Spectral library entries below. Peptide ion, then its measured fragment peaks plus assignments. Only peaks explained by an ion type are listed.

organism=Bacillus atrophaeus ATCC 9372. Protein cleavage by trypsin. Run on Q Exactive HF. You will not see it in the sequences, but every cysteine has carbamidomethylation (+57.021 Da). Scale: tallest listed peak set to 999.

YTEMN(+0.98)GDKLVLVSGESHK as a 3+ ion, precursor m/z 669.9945
147.113	119	y1
185.165	134	int. LV-CO
213.159	80	int. LV
225.097	75	int. SH
231.096	97	int. TE
237.123	576	a2
247.107	374	b2-H2O
265.117	290	b2
284.172	107	y2
371.204	178	y3
376.149	276	b3-H2O
394.160	189	b3
416.176	78	int. N(+0.98)GDK
557.267	258	y5
626.286	90	y6-H2O
644.298	999	y6
684.875	130	y13++
725.350	62	y7-H2O
742.392	488	y14++
743.370	699	y7
798.897	78	y15-H2O++
807.909	380	y15++
812.269	67	b7
838.446	60	y8-H2O
839.444	61	y8-H2O isotope
856.451	699	y8
863.430	248	y16-H2O++
863.919	129	y16-NH3++
872.430	351	y16++
922.956	173	y17++
923.461	237	y17++ isotope
940.371	64	b8
955.518	333	y9
1035.441	70	b9-H2O
1053.450	167	b9
1068.605	169	y10
1152.527	174	b10
1265.600	88	b11
Est. probability: 0.99